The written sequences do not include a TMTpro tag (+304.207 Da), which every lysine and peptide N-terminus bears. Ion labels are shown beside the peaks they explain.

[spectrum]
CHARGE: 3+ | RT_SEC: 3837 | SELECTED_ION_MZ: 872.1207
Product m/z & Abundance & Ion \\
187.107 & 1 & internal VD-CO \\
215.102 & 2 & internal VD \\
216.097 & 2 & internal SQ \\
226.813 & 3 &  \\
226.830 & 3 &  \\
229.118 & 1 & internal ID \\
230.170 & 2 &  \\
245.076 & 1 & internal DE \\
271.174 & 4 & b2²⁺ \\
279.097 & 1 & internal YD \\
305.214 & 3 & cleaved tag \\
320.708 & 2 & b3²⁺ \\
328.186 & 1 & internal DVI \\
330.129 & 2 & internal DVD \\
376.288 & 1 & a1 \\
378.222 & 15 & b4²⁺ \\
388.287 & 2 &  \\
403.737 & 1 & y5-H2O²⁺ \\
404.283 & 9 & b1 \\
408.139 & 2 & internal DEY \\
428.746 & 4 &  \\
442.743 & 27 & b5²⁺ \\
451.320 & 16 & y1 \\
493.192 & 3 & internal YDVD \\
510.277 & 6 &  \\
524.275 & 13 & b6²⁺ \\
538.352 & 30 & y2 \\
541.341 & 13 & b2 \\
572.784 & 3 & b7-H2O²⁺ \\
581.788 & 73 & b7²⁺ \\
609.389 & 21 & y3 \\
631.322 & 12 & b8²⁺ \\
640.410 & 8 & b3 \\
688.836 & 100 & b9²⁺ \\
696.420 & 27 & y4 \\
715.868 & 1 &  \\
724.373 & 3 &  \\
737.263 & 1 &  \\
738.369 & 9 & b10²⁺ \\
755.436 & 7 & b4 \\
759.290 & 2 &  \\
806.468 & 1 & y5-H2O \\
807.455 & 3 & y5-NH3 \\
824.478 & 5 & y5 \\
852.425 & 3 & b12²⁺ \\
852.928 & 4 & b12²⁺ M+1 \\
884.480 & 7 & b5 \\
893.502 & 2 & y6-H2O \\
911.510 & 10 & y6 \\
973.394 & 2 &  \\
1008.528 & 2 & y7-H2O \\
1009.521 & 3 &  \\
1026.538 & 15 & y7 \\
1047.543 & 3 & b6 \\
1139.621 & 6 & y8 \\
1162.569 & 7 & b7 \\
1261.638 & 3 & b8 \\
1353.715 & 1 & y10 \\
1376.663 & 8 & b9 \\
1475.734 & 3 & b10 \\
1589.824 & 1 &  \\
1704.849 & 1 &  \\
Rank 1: VHVDEYDVDVIDSQSASK, almost certain, 99%
PTMs: only the fixed ones
Elemental formula: C101[13C]14H182N24[15N]4O40
Precursor mass error: -0.6 ppm
Matched intensity: 94%
Cleavages seen: 17 of 17
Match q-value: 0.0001
Precursor neutral mass: 2613.340 Da
Order taken from the database: none

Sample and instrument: The protease used was trypsin. The instrument used was Orbitrap Fusion Lumos.